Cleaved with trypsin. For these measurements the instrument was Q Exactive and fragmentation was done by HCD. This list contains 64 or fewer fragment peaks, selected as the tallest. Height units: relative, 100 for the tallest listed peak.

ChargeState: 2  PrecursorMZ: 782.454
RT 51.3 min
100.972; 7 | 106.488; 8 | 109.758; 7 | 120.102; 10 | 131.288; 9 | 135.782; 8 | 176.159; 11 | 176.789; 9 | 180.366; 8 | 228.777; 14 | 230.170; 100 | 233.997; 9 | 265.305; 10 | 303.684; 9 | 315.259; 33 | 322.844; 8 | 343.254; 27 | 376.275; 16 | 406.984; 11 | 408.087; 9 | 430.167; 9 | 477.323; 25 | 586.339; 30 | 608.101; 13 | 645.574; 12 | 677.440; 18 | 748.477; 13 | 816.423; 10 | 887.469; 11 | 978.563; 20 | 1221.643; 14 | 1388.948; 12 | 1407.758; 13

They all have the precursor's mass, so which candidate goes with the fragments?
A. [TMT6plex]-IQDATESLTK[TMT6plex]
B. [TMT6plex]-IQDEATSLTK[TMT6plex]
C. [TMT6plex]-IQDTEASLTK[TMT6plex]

C fits best. How many b and y ions does each candidate match? 8 for A, 8 for B and 10 for C.

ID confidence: secure, 99%
Explained peaks: cleaved tag at 230.170, a1 at 315.259, b1 at 343.254, y1 at 376.275, y2 at 477.323, b3 at 586.339, y4 at 677.440, y5 at 748.477, b5 at 816.423, b6 at 887.469, y7 at 978.563, y9 at 1221.643